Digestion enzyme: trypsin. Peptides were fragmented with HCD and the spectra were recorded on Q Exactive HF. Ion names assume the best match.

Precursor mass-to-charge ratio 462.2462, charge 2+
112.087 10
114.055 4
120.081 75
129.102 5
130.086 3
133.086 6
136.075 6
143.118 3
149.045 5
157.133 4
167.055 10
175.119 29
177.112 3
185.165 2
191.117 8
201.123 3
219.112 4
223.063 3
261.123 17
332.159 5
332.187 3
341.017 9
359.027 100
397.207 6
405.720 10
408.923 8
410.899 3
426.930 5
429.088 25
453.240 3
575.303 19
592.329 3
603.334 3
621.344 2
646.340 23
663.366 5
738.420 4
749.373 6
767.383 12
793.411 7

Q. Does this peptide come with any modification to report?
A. The answer is yes: acetylation on the N-terminus.

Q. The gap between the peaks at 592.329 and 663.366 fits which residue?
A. The observed gap, 71.037, agrees with the residue mass of alanine (A), 71.037.

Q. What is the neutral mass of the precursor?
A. 922.478 Da, where the mass equals 2 times (m/z − 1.00728).

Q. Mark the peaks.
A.
175.119  y1 +R
592.329  y4 +NFR
663.366  y5 +A
332.187  y5++
405.720  y6++ +F
114.055  b1 +[Acetyl]-A
261.123  b2 +F
332.159  b3 +A
749.373  b6 +NFR
575.303  y4-NH3
646.340  y5-NH3
793.411  y6-NH3
397.207  y6-NH3++
453.240  parent-H2O++
191.117  int FA-CO
219.112  int FA
112.087  immonium R-NH3
120.081  immonium F

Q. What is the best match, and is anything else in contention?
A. [Acetyl]-AFANFRR
How sure: confident

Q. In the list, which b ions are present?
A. b1, b2, b3 and b6.

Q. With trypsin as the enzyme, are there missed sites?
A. The count is 1, after R6.